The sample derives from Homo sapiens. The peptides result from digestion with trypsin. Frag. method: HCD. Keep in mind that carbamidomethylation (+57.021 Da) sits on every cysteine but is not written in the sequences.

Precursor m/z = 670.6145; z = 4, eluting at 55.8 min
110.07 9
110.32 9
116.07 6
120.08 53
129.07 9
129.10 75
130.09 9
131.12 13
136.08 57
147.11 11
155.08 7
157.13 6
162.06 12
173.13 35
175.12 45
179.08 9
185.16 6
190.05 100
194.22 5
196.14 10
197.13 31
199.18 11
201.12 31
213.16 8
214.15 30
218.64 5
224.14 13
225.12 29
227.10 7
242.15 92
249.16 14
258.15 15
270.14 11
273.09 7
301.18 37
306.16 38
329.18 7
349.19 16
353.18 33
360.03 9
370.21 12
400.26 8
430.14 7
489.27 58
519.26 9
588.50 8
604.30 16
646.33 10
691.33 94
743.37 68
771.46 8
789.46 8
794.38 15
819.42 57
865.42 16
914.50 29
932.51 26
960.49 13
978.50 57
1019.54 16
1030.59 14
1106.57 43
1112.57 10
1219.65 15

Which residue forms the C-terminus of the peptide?
R, that is, arginine.

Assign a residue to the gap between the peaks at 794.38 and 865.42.
Gap 71.04: alanine (A), residue mass 71.04.

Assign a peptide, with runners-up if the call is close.
(+42.01)-M(+15.99)TSFRLALIQLQISSIKSDNVTR
ID confidence: high, 99%

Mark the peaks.
- 175.12: y1
- 489.27: y4
- 604.30: y5
- 691.33: y6
- 819.42: y7
- 932.51: y8
- 1019.54: y9
- 1106.57: y10
- 190.05: b1
- 794.38: b6
- 865.42: b7
- 978.50: b8
- 1219.65: b10
- 258.15: y2-H2O
- 914.50: y8-H2O
- 227.10: b2-CH4SO
- 273.09: b2-H2O
- 960.49: b8-H2O
- 162.06: a1
- 173.13: int(IS-CO)
- 201.12: int(IS)
- 214.15: int(IQ-CO)
- 242.15: int(IQ)
- 329.18: int(QIS)
- 370.21: int(QLQ)
- 120.08: F immonium

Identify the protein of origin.
Omega-amidase NIT2 (NIT2, Q9NQR4), residues 1 to 23.

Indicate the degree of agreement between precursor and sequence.
The deviation from the calculated m/z of 670.6179 is -5.1 ppm.

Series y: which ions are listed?
y1, y4, y5, y6, y7, y8, y9 and y10.

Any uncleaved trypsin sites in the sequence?
n = 2; after R5 and K17.